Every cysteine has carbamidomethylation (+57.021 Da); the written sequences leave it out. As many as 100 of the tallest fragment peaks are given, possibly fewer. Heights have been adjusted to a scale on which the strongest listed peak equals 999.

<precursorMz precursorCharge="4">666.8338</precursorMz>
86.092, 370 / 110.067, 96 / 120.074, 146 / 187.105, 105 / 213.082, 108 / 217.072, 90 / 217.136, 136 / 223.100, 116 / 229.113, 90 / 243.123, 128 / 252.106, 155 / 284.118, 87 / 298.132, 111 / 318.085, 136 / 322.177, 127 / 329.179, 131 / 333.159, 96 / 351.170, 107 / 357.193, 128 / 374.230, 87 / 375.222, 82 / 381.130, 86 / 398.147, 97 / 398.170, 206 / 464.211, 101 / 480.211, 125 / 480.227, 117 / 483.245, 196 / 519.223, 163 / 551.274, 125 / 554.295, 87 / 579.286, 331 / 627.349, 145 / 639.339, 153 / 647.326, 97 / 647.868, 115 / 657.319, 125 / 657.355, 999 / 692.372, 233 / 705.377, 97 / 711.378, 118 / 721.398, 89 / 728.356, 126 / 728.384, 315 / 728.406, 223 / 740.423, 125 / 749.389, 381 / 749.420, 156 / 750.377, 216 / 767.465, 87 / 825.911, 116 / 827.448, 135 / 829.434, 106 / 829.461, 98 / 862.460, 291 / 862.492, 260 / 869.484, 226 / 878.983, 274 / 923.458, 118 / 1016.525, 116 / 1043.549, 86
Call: HNVEVLGILSDDVETDTVAPGENLK (90%)
Modifications: none | Elemental formula: C114H186N30O43 | Monoisotopic mass: 2663.3290 Da | Intensity explained: 35% | Bond coverage: 10 of 24 | Species: Homo sapiens | Observed mass: 2663.306 Da | Stretches of unproven order: H1-N2, V3-E4, L9-T15, D16-T17, P20-K25
Explained peaks:
* 252.106 = b2
* 329.179 = y6²⁺
* 480.227 = b4
* 579.286 = b5
* 639.339 = y6-H2O
* 657.355 = y6
* 692.372 = b6
* 711.378 = y7-NH3
* 721.398 = a7
* 728.384 = y7
* 749.389 = b7
* 827.448 = y8
* 862.492 = b8
* 1043.549 = y10

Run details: Organism(s): Homo sapiens. Tryptic digest of 4 µg cell lysate injected directly onto a 2 m, 100 µm i.d. monolithic silica C18 capillary column; 8 h gradient at 500 nL/min; TripleTOF 5600; triplicate measurements. The sample: strain: induced pluripotent stem cell line 606A1, passage 46; material: cell lysate. The digesting enzyme was trypsin. Spectra from TripleTOF 5600.